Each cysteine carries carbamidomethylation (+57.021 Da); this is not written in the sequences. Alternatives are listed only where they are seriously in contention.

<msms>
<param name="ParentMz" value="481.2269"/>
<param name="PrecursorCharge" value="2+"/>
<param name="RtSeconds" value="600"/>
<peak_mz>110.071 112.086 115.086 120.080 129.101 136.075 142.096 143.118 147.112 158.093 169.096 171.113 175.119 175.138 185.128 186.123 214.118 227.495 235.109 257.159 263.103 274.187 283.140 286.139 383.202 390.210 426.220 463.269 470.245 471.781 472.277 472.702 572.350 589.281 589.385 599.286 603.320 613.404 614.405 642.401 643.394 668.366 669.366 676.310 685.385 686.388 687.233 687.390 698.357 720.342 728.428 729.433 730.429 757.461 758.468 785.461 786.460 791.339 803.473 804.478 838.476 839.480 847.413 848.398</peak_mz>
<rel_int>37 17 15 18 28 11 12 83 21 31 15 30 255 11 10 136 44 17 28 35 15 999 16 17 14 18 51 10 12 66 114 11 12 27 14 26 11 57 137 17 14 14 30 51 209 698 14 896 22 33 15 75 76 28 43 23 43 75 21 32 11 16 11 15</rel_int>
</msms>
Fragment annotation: 110.071 H immonium, 112.086 R-NH3 immonium, 136.075 Y immonium, 143.118 a2, 158.093 y1-NH3, 171.113 b2, 175.119 y1, 286.139 b3, 426.220 y4, 589.281 y5, 676.310 y6, 791.339 y7
Proposed sequence: GLDSYGGHR
Estimated confidence: probable, 90%
Elemental formula: C40H60N14O14
Precursor mass error: -2.2 ppm
Backbone bonds with an ion: 5 of 8
Protein: Plakophilin-3 (PKP3, Q08DQ0)
Taxon: Bos taurus
Neutral mass: 960.439 Da
Order taken from the database: G1-L2, G6-H8

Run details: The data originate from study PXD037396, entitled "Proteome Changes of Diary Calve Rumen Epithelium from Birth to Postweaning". The origin of the sample is Bos taurus. Rumen epithelium ground in liquid nitrogen, lysed in urea buffer, reduced, alkylated, acetone precipitated, trypsin digested and C18 desalted. Label-free nanoLC-MS/MS on a C18 column with a Q Exactive HF, data-dependent top-40 HCD. Recorded for this sample: strain: Holstein; material: rumen epithelium. Digested with trypsin. Acquisition details: instrument Q Exactive HF, fragmentation HCD.